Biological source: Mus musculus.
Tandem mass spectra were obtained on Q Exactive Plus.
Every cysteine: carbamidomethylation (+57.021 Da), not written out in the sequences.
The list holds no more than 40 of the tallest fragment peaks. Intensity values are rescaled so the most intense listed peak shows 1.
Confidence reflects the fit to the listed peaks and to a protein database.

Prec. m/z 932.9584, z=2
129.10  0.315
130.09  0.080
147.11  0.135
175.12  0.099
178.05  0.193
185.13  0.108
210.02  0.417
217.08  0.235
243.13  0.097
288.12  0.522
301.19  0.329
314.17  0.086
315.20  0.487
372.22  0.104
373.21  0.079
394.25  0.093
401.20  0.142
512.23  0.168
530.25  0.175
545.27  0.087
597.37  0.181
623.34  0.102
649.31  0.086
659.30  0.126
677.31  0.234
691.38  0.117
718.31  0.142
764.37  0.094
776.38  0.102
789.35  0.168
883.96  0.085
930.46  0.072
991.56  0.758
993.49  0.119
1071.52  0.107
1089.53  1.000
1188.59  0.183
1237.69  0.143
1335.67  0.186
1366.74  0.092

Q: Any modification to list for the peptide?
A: Yes (phosphorylation on S11).

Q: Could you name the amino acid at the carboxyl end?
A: Residue: lysine (K).

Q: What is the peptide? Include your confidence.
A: {"SEALEFVPIDS[Phospho]PKAPGK": 0.99}

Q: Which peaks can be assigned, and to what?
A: 1089.53 y10, 991.56 y10-H3PO4, 288.12 b3, 301.19 y3, 129.10 y1-H2O, 217.08 b2, 677.31 b6, 1335.67 y12, 1188.59 y11, 597.37 y6, 530.25 b5, 512.23 b5-H2O, 1237.69 y12-H3PO4, 401.20 b4, 718.31 internal-PIDS[Phospho]PK, 147.11 y1, 659.30 b6-H2O, 185.13 internal-AL, 1071.52 y10-H2O, 372.22 y4, 776.38 b7, 243.13 internal-LE, 764.37 y7, 394.25 internal-PKAP, 1366.74 y13-H3PO4, 545.27 y10++, 649.31 a6, 314.17 internal-EAL, 883.96 precursor-H3PO4++, 130.09 y1-NH3, 373.21 a4

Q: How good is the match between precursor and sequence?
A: Since the calculated m/z is 932.9582, the error works out to +0.2 ppm.

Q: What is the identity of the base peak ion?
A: The ion y10 gives the peak at m/z 1089.53; it corresponds to the last 10 residues (PIDSPKAPGK), charge 1+.

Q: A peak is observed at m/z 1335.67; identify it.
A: Identity of m/z 1335.67: y12 - the last 12 residues (FVPIDSPKAPGK), charge 1+.